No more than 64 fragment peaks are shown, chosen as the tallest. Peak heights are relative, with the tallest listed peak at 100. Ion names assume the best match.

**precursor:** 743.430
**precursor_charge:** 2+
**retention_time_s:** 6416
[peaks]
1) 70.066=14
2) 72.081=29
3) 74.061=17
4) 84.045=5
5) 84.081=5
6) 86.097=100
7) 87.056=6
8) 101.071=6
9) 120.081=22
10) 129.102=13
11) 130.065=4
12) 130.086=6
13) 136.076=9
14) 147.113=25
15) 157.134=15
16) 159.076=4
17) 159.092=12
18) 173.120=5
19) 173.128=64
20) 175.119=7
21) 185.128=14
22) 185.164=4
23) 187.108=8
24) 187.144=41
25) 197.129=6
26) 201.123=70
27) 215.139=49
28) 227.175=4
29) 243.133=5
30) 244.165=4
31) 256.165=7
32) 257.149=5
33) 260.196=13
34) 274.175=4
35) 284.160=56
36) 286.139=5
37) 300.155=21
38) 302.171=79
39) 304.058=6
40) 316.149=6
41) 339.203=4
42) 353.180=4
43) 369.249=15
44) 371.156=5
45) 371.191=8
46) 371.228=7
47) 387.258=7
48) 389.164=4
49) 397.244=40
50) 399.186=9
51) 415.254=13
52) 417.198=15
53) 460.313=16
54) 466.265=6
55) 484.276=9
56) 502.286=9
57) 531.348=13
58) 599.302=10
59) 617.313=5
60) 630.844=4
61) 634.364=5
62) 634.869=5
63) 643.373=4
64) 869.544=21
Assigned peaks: 70.07 P immonium, 74.06 T immonium, 84.05 Q-NH3 immonium, 84.08 K-NH3 immonium, 86.10 L/I immonium, 101.07 Q immonium, 129.10 y1-H2O+, 130.09 y1-NH3+, 147.11 y1+, 159.08 internal AS, 173.13 a2+, 187.14 internal LT-CO, 197.13 internal LT-H2O, 201.12 b2+, 215.14 internal LT, 227.18 internal LL, 260.20 y2+, 274.18 a3+, 284.16 b3-H2O+, 302.17 b3+, 316.15 internal LSD, 339.20 internal PLQ, 387.26 a4+, 397.24 b4-H2O+, 415.25 b4+, 417.20 internal TLSD, 460.31 y4+, 484.28 b5-H2O+, 502.29 b5+, 531.35 y5+, 599.30 b6-H2O+, 617.31 b6+, 634.36 y12-H2O++, 634.87 y12-H2O++ iso1, 643.37 y12++, 869.54 y8+
Possible peptides:
  SLTLSDPLQASLLK (99%)
Modified residues: none | Bonds covered: 9 of 13 | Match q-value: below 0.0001 | Observed mass: 1484.845 Da

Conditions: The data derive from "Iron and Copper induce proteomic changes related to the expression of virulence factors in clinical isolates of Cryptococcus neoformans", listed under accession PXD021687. Sample organism: Cryptococcus neoformans VNI. The sample: strain: clinical isolate 2807 (VNI); material: cytoplasmic protein extract of yeast cells; medium: minimal medium. Enzymatic digestion was performed using trypsin. Instrument for these spectra: Q Exactive HF.